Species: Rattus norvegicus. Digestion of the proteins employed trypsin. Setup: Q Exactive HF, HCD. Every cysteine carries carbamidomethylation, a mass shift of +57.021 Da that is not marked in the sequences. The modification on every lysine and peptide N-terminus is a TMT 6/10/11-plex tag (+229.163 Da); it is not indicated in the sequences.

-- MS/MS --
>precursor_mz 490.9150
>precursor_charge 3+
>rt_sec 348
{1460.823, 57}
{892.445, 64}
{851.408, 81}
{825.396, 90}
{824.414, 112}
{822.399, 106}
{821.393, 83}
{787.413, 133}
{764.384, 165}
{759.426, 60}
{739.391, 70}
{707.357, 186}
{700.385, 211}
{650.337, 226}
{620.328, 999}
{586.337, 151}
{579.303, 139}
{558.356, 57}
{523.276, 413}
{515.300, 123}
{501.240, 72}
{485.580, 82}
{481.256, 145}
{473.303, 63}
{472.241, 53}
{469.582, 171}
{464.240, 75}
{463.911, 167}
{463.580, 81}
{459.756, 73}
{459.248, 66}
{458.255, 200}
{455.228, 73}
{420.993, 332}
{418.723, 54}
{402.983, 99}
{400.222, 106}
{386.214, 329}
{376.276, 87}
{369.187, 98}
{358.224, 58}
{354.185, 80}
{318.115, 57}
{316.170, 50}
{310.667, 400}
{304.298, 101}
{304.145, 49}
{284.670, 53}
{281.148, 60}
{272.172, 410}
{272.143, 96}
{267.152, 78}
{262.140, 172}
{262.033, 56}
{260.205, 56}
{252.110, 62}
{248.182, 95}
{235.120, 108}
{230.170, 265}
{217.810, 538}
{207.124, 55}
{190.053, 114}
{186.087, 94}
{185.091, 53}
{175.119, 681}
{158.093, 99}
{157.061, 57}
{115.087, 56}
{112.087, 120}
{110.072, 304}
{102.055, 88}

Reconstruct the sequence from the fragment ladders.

The 3+ precursor at m/z 490.9150 corresponds to a neutral mass of 1469.723 Da.

y ladder as read from the C-terminus, with water plus a proton (19.018) as the base:
y1 175.119: +156.101 = R
y2 272.172: +97.053 = P
y3 386.214: +114.042 = N
y4 523.276: +137.062 = H
y5 620.328: +97.052 = P
y6 707.357: +87.029 = S
y7 821.393: +114.036 = N
y8 892.445: +71.052 = A
From: last y ion; to: whole peptide (MH+); difference: 578.29 = an unresolved gap

b-ion ladder, read starting at the N-terminus, from a single proton (1.007):
b 579.303: +578.296 = a gap consistent with W + Y, after taking off the terminal +229.16
b 650.337: +71.034 = A
b 764.384: +114.047 = N
b 851.408: +87.024 = S

These steps get as far as [578.296]ANSPHNPR, leaving the gaps open.

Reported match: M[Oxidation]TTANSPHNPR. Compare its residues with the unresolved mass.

578.296: [TMT6plex]-M[Oxidation]TT, 578.294 by calculation
The peptide's calculated mass is 1469.725 Da.

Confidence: 99%
Annotation:
- y1, 175.12
- y2, 272.17
- y3, 386.21
- y4, 523.28
- y4++, 262.14
- y5, 620.33
- y5++, 310.67
- y6, 707.36
- y6++, 354.19
- y7, 821.39
- y8, 892.45
- b3, 579.30
- b4, 650.34
- b5, 764.38
- b6, 851.41
- y1-NH3, 158.09
- y3-NH3, 369.19
- b3-CH4SO, 515.30
- b4-CH4SO, 586.34
- b5-CH4SO, 700.39
- b6-CH4SO, 787.41
- prec-CH4SO+++, 469.58
- int SP, 185.09
- int AN, 186.09
- int PH-CO, 207.12
- int PH, 235.12
- int HN, 252.11
- immonium H, 110.07
- immonium R-NH3, 112.09
- intact tag, 230.17